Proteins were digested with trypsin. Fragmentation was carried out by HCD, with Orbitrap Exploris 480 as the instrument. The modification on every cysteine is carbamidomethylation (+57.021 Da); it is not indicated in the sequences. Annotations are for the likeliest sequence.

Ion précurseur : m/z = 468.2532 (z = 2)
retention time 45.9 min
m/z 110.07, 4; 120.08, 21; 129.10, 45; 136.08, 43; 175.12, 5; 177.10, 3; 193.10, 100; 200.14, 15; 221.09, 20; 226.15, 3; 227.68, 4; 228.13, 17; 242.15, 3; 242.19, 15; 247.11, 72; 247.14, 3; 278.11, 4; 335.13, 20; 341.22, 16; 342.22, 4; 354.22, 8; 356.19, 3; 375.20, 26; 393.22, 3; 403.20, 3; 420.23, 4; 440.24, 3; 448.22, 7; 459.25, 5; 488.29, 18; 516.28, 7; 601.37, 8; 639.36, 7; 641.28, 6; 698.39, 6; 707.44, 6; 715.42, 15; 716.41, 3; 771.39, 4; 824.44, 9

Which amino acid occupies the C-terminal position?
Methionine, i.e. M.

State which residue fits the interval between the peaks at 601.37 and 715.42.
Here the gap is 114.05, a match for asparagine (N) with its residue mass of 114.04.

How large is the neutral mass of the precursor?
934.492 Da, the result of (m/z minus 1.00728) times 2.

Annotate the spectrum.
Imm-Y = 136.08 | a2 = 193.10 | internal NL-CO = 200.14 | b2 = 221.09 | internal KP = 226.15 | internal NL = 228.13 | internal LK = 242.19 | y2 = 247.11 | internal YN = 278.11 | b3 = 335.13 | y3 = 375.20 | a4 = 420.23 | b4 = 448.22 | prec-H2O++ = 459.25 | y4 = 488.29 | y5 = 601.37 | y6-NH3 = 698.39 | y6 = 715.42

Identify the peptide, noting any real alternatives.
GYNLLKPM
Estimated probability: 0.99
Lower-ranked matches: -

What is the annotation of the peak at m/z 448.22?
The peak at m/z 448.22 is b4: the first 4 residues (GYNL), charge 1+.

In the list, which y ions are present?
y2, y3, y4, y5 and y6.

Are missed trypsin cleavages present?
Zero.